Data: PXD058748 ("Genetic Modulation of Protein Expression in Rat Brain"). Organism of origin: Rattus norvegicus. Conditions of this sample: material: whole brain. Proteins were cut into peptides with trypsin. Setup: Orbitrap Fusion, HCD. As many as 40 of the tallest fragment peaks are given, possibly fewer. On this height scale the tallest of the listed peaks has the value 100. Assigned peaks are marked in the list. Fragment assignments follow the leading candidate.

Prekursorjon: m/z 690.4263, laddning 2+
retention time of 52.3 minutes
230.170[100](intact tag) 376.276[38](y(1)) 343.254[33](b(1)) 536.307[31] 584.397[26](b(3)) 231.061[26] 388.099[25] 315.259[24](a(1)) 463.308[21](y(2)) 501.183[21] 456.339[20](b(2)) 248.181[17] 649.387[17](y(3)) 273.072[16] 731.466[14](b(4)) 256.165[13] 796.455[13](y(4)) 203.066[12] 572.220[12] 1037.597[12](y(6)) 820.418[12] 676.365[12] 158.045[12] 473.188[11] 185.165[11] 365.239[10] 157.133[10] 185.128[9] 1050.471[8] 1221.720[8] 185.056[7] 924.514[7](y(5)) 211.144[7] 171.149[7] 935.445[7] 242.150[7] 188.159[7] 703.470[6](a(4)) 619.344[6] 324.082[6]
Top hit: (+229.16)-ILQFWSK(+229.16), probability 99%
Molecular formula: C62[13C]8H108N12[15N]2O14 | Theoretical neutral mass: 1378.8379 Da | Mass error: +0.1 ppm | Matched intensity: 50% | Cleavages seen: 6 of 6 | Neutral mass: 1378.838 Da